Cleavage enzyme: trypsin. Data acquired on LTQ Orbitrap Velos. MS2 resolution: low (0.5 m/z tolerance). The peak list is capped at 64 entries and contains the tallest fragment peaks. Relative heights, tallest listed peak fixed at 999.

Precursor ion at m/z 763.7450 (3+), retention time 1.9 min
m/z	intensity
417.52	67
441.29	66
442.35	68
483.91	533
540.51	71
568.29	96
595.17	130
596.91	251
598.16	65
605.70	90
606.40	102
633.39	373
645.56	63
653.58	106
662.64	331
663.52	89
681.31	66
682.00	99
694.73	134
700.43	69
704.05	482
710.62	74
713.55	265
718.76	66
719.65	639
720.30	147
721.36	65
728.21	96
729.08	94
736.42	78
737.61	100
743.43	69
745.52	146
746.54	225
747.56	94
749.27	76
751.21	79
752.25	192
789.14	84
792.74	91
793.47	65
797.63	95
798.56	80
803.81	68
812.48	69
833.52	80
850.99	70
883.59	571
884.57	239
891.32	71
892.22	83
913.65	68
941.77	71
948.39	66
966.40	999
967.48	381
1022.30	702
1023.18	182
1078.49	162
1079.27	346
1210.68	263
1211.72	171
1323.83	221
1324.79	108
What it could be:
* LPLFDLAIPTELPGVDTHILD (highly likely)
Modifications: none
Elemental formula: C107H169N23O32
Calculated mass: 2288.2304 Da
Precursor mass error: -7.5 ppm
Intensity explained: 55%
Bonds covered: 7 of 20
Specificity: one end was not made by the enzyme
Order not fixed by the main ion series: L1-I8, P9-E11, P13-G14, D16-I19
Fragment assignments: y9^2 (483.91); y10^2 (540.51); b5-18 (568.29); b11-18^2 (596.91); b11^2 (605.70); b12-18^2 (653.58); b12^2 (662.64); y13^2 (704.05); y6 (713.55); b15^2 (789.14); y7 (812.48); b8 (883.59); b8 iso1 (884.57); y9 (966.40); y9 iso1 (967.48); b19^2 (1022.30); b20^2 (1078.49); b11 (1210.68); b11 iso1 (1211.72); b12 (1323.83); b12 iso1 (1324.79)